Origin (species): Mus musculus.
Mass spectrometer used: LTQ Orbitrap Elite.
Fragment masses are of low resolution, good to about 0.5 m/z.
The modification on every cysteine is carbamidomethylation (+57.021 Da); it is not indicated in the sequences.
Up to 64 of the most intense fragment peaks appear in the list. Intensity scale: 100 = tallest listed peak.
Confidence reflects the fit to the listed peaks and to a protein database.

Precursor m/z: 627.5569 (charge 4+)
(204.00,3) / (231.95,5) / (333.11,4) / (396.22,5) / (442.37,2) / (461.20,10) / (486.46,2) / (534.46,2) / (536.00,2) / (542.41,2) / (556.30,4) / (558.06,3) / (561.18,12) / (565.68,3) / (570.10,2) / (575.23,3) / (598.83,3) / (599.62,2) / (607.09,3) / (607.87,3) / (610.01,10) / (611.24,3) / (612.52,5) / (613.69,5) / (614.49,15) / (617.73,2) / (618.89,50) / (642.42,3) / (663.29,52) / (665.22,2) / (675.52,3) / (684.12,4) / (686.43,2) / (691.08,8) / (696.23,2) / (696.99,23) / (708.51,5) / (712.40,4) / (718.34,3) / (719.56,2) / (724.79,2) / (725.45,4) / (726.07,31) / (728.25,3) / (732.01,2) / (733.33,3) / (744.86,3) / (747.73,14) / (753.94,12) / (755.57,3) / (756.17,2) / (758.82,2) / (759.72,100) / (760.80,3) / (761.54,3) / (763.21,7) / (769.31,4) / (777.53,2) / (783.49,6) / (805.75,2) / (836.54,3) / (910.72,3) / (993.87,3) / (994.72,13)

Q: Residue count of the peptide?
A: Number of residues: 23.

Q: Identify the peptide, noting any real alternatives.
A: CATSTPAFFAEKLYEAMKGAGTR
Conf.: 99%

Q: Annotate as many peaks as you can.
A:
ion	m/z
y5	461.20
y11(2+)	598.83
y19(3+)	696.99
y21(3+)	759.72
b2	231.95
a2	204.00
y12(2+) or y18(3+)	663.29
y20(3+) or b20(3+)	726.07
y14-18(2+) or y21-17(3+)	753.94

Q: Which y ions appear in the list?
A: y5, y11, y19 and y21.